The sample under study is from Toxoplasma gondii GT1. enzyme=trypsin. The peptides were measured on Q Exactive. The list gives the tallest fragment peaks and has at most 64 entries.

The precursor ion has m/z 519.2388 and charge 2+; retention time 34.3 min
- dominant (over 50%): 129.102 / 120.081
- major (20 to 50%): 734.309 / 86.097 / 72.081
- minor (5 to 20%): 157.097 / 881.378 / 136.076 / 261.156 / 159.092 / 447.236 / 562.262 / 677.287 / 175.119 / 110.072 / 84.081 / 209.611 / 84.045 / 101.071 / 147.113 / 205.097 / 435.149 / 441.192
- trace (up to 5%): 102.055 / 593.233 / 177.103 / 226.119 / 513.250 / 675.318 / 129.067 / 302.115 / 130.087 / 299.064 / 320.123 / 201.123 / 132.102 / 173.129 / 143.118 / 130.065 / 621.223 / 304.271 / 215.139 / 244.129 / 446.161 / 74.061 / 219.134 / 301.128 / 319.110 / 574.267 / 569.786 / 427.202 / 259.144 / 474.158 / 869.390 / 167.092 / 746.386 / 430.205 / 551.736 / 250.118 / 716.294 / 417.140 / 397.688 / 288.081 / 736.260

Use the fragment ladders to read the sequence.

With a charge of 2+, the precursor at m/z 519.2388 amounts to 1036.463 Da as a neutral molecule.

y series, read from the C-terminus, beginning at water plus a proton (19.018):
y1 147.113: +128.095 = K
y2 261.156: +114.043 = N
y3 447.236: +186.080 = W
y4 562.262: +115.026 = D
y5 677.287: +115.025 = D
y6 734.309: +57.022 = G
y7 881.378: +147.069 = F
MH+ exceeds the last y ion by 156.09, corresponding to a mass that would fit R, or G + V

The steps fix {156.09}FGDDWNK, where a mass stands for residues that they leave open.

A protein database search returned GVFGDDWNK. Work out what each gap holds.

- GV: calculated 156.090, observed 156.09
The whole peptide comes to 1036.461 Da, against 1036.463 measured.

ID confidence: 99%
Fragment matches:
129.102: a2
120.081: immonium F
734.309: y6
72.081: immonium V
157.097: b2
881.378: y7
261.156: y2
159.092: immonium W
447.236: y3
562.262: y4
677.287: y5
84.081: immonium K-NH3
147.113: y1
205.097: internal-FG
435.149: internal-FGDD
441.192: y7++
177.103: internal-FG-CO
302.115: internal-DW
130.087: y1-NH3
320.123: internal-FGD
244.129: y2-NH3
301.128: internal-WN
474.158: internal-GDDW
430.205: y3-NH3
716.294: y6-H2O
417.140: internal-DDW
288.081: internal-GDD